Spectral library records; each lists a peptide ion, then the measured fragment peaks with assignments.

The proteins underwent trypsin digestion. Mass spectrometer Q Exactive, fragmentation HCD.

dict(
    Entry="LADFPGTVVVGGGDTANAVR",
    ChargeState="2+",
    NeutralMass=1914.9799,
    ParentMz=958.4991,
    mz=[155.082, 157.134, 175.119, 185.129, 235.108, 238.119, 256.129, 300.155, 309.192, 311.171, 327.203, 334.140, 337.187, 355.198, 397.209, 419.229, 426.271, 436.255, 447.224, 454.266, 529.297, 530.304, 535.325, 553.335, 608.341, 631.352, 726.384, 735.389, 783.404, 801.415, 803.400, 860.422, 917.444, 1016.512, 1115.581, 1214.649, 1315.699, 1372.720, 1451.758, 1469.772],
    intensity=[0.050, 0.075, 0.105, 0.134, 0.121, 0.171, 0.162, 0.693, 0.055, 0.041, 0.101, 0.034, 0.150, 0.235, 0.040, 0.176, 0.060, 0.083, 0.054, 0.225, 0.037, 0.051, 0.041, 0.075, 0.035, 0.275, 0.060, 0.236, 0.062, 0.055, 0.058, 0.205, 1.000, 0.727, 0.833, 0.274, 0.092, 0.184, 0.056, 0.692],
    ion=["int PG", "a2", "y1", "b2", "", "int PGT-18", "int PGT", "b3", "", "", "", "int ADF", "", "int PGTV", "", "a4", "", "", "b4", "int PGTVV", "", "y5", "", "int PGTVVV", "", "y6", "y16-18^2", "y16^2", "b8-18", "b8", "y8", "y9", "y10", "y11", "y12", "y13", "y14", "y15", "y16-18", "y16"]
)
Assignment confidence: 0.99

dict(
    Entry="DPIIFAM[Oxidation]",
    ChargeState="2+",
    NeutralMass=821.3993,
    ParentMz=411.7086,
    mz=[69.070, 70.066, 72.081, 74.024, 74.061, 86.097, 88.040, 92.140, 102.055, 120.081, 132.102, 138.055, 149.027, 166.053, 167.081, 173.081, 173.092, 183.149, 185.092, 196.060, 199.180, 211.144, 213.087, 216.098, 227.175, 237.090, 261.159, 308.160, 320.160, 322.194, 324.228, 326.171, 327.188, 334.213, 362.189, 384.158, 433.245, 439.255, 546.328, 586.322],
    intensity=[0.028, 0.366, 0.094, 0.191, 0.030, 1.000, 0.074, 0.026, 0.042, 0.104, 0.147, 0.026, 0.070, 0.688, 0.036, 0.035, 0.253, 0.129, 0.249, 0.034, 0.046, 0.134, 0.159, 0.049, 0.055, 0.187, 0.038, 0.030, 0.154, 0.193, 0.052, 0.203, 0.070, 0.039, 0.091, 0.029, 0.059, 0.085, 0.055, 0.031],
    ion=["", "immonium P", "", "", "", "immonium L/I", "a1", "", "y1-64", "immonium F", "", "", "", "y1", "", "", "y2-64", "int PI-28", "a2", "", "int II-28", "int PI", "b2", "", "int II", "y2", "int IF", "b3-18", "y3-64", "", "int PII", "b3", "", "", "", "y3", "y4-64", "b4", "y5-64", "b5"]
)
Assignment confidence: 0.98

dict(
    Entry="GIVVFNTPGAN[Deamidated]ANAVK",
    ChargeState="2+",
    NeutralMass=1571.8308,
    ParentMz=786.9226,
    mz=[120.081, 129.102, 143.118, 147.113, 171.113, 171.149, 199.144, 216.098, 219.149, 225.160, 246.181, 247.144, 262.119, 270.181, 318.181, 341.255, 361.187, 363.166, 369.250, 372.228, 389.255, 412.183, 417.250, 431.261, 463.241, 502.298, 597.263, 617.325, 688.362, 696.329, 745.384, 825.416, 842.436, 943.484, 1039.517, 1040.505, 1057.528, 1187.575, 1204.597, 1303.665],
    intensity=[0.096, 0.055, 0.186, 0.081, 0.404, 0.102, 0.083, 0.078, 0.071, 0.174, 0.053, 0.063, 0.087, 1.000, 0.051, 0.088, 0.044, 0.064, 0.182, 0.053, 0.049, 0.049, 0.064, 0.082, 0.066, 0.278, 0.058, 0.177, 0.049, 0.071, 0.081, 0.052, 0.804, 0.156, 0.044, 0.087, 0.213, 0.073, 0.250, 0.073],
    ion=["immonium F", "y1-18", "a2", "y1", "b2", "int VV-28", "int VV", "int NT", "int VF-28", "", "y2", "int VF", "int FN", "b3", "", "a4", "int VFN", "int FNT", "b4", "", "", "int PGAN[Deamidated]A", "", "y4", "y10-18^2", "y5", "", "y6", "y7", "", "y8", "y9-17", "y9", "y10", "y11-18", "y11-17", "y11", "y12-17", "y12", "y13"]
)
Assignment confidence: 0.99